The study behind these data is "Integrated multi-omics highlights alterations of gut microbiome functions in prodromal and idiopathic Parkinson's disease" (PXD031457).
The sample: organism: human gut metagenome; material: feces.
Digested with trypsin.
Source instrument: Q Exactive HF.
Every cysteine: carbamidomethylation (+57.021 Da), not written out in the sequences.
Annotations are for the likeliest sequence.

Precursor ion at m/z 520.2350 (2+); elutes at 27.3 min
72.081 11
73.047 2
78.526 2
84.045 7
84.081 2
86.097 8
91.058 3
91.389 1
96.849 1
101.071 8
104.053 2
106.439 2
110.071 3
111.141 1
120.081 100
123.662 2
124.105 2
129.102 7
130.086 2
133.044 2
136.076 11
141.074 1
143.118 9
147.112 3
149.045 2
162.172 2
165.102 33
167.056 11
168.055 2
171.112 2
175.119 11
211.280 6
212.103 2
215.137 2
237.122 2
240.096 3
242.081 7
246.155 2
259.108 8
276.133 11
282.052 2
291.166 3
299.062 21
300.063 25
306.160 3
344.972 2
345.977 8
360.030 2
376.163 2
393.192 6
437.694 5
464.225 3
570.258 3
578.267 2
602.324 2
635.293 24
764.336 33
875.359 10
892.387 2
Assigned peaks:
* 175.119 = y1
* 306.160 = y2
* 393.192 = y3
* 464.225 = y4
* 578.267 = y5
* 635.293 = y6
* 764.336 = y7
* 892.387 = y8
* 276.133 = b2
* 376.163 = y3-NH3
* 875.359 = y8-NH3
* 437.694 = y8-H2O++
* 259.108 = b2-NH3
* 84.045 = immonium E-H2O
* 101.071 = immonium Q
* 104.053 = immonium M
* 120.081 = immonium F
Proposed peptide: FQEGNASMR
Certainty: 0.99
Modifications: none
Molecular formula: C42H66N14O15S
Calculated monoisotopic mass: 1038.4553 Da
Precursor error: +0.2 ppm
Intensity explained: 52%
Cleavages seen: 8 of 8
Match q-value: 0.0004
Observed mass: 1038.455 Da
Stretches of unproven order: none